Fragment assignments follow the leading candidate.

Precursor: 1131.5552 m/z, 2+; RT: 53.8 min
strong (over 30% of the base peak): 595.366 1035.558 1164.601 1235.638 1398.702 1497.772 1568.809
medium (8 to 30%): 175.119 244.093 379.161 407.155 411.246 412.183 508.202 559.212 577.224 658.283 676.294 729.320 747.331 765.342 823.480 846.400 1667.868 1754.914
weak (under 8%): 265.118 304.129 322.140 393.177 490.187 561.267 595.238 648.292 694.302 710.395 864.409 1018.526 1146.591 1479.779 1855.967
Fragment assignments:
175.119,y1
244.093,b3
265.118,YT internal
304.129,GYT-H2O internal
322.140,GYT internal
379.161,a4
393.177,AGYT internal
407.155,b4
411.246,y3
508.202,b5
577.224,b6-H2O
595.238,b6
595.366,y5
676.294,b7-H2O
694.302,b7
710.395,y6
747.331,b8-H2O
765.342,b8
823.480,y7
846.400,b9-H2O
864.409,b9
1018.526,y9-NH3
1035.558,y9
1146.591,y10-H2O
1164.601,y10
1235.638,y11
1398.702,y12
1497.772,y13
1568.809,y14
1667.868,y15
1754.914,y16
1855.967,y17
Match: DAGYTSVAVYAEPDIDALHVR
Probability correct: 99%
Modifications: none
Molecular formula: C100H152N26O34
Mass error: -0.3 ppm
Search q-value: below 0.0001
From protein: biotin carboxylase (accC, Q0RRE8)
Location: 22-42
Precursor neutral mass: 2261.096 Da
Stretches of unproven order: D1-G3, P13-D14, A17-L18, H19-V20

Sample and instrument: Material from Frankia alni ACN14a was analysed. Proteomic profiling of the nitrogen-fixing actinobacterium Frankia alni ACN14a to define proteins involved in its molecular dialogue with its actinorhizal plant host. Sample details: strain: ACN14a. Enzyme: trypsin. Spectra were acquired on Q Exactive.